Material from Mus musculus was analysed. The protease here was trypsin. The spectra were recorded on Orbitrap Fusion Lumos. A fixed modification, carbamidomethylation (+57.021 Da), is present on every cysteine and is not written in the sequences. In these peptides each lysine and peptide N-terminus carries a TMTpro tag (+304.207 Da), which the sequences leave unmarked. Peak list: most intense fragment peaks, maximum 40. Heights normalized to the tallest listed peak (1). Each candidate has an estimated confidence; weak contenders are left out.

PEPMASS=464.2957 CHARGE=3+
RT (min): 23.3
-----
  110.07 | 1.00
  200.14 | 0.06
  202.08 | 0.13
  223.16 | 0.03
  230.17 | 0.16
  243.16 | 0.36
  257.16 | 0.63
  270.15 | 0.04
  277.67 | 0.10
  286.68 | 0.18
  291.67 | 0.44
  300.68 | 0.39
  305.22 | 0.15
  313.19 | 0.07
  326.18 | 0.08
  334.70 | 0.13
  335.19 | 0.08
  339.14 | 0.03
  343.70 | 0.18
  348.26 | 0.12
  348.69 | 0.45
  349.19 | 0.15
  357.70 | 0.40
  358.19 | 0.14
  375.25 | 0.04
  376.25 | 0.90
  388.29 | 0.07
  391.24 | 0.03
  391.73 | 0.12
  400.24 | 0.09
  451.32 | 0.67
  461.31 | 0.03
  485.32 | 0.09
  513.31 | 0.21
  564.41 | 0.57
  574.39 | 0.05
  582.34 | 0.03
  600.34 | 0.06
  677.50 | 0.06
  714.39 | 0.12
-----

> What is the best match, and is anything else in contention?
1) AHSNILK (secure, 99%)

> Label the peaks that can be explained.
m/z 110.07: immonium H
m/z 202.08: int SN
m/z 257.16: b2(2+)
m/z 291.67: b3-H2O(2+)
m/z 300.68: b3(2+)
m/z 305.22: intact tag
m/z 339.14: int HSN
m/z 348.26: a1
m/z 348.69: b4-H2O(2+)
m/z 357.70: b4(2+)
m/z 376.25: b1
m/z 451.32: y1
m/z 485.32: a2
m/z 513.31: b2
m/z 564.41: y2
m/z 582.34: b3-H2O
m/z 600.34: b3
m/z 677.50: y3
m/z 714.39: b4

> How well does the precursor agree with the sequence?
Calc. m/z 464.2936, error +4.6 ppm.